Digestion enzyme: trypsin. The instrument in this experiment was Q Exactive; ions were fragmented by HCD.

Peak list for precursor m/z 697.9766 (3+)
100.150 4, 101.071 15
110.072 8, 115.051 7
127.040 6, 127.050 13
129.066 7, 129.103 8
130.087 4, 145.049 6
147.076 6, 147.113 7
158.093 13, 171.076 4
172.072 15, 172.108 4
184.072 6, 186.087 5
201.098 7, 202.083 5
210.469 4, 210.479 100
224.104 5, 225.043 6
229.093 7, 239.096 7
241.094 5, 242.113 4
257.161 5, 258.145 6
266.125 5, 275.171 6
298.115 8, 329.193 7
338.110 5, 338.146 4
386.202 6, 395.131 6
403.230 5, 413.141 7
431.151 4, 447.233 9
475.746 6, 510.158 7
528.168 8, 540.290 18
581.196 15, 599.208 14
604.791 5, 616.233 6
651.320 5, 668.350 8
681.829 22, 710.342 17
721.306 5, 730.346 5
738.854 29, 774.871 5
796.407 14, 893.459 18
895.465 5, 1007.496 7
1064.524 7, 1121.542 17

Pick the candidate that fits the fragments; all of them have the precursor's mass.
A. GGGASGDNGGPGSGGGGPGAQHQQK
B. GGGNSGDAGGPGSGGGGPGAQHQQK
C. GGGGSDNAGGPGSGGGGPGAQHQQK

GGGGSDNAGGPGSGGGGPGAQHQQK, labeled C. Count the b and y ions that match: 19 for A, 19 for B and 21 for C.

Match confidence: confident
Fragment annotation: 147.113: y1+, 275.171: y2+, 403.230: y3+, 540.290: y4+, 668.350: y5+, 796.407: y7+, 893.459: y8+, 447.233: y8++, 475.746: y9++, 1007.496: y10+, 1064.524: y11+, 1121.542: y12+, 604.791: y13++, 681.829: y15++, 710.342: y16++, 738.854: y17++, 115.051: b2+, 172.072: b3+, 229.093: b4+, 431.151: b6+, 616.233: b8+, 129.103: y1-H2O+, 130.087: y1-NH3+, 257.161: y2-H2O+, 258.145: y2-NH3+, 386.202: y3-NH3+, 651.320: y5-NH3+, 298.115: b5-H2O+, 413.141: b6-H2O+, 528.168: b7-NH3+, 599.208: b8-NH3+, 201.098: a4+, 129.066: internal AG, 158.093: internal NA-CO, 184.072: internal GGS-H2O, 186.087: internal NA, 202.083: internal GGS, 224.104: internal PGS-H2O, 242.113: internal PGS, 266.125: internal QH, 101.071: immonium Q, 110.072: immonium H